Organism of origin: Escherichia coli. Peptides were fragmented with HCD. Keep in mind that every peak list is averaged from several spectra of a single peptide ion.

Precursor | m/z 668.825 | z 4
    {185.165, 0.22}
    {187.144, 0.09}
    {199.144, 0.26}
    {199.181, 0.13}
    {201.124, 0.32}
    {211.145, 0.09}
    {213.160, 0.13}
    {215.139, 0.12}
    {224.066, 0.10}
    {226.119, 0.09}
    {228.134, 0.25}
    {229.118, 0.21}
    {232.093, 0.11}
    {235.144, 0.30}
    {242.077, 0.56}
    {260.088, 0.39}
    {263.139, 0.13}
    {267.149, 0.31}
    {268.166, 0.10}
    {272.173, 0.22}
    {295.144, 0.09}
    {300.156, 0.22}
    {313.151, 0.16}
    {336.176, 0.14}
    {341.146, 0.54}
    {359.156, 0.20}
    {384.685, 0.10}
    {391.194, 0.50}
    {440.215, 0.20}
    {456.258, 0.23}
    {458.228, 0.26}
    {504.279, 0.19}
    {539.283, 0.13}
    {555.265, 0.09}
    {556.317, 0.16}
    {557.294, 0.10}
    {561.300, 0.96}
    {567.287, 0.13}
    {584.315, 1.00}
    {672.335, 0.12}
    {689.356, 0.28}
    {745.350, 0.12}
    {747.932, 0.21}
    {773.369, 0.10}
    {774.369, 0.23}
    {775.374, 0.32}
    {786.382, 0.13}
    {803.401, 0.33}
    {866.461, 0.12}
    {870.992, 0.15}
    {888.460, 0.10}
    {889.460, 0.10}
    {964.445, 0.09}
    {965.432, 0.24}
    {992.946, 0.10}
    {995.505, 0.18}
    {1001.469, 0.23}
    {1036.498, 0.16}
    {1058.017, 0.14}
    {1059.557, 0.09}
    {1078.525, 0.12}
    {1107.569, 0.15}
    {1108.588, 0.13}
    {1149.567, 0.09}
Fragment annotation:
- y3, 391.194
- y4, 504.279
- y5, 561.300
- y6, 689.356
- b3, 260.088
- b4, 359.156
- b5, 458.228
- b6, 557.294
- y6-17, 672.335
- y6-18^2+, 336.176
- y7-18, 786.382
- y14-17^2+, 775.374
- y17-18^2+, 964.445
- y18-18^2+, 992.946
- b3-18, 242.077
- b4-18, 341.146
- b5-18, 440.215
- b6-18, 539.283
- a3, 232.093
Peptide call: DGSVVVLGYTDRIGSDAYN[Deamidated]QGLSER
Probability: 0.85
Close rivals: none of these (0.15)
Share of listed intensity explained: 39% | Cleavages seen: 8 of 24 | Protein: Outer membrane protein A (ompA, P0A910) | Location: 252-276 | Taxon: Escherichia coli | Order not fixed by the main ion series: D1-S3, L7-N19, S23-R25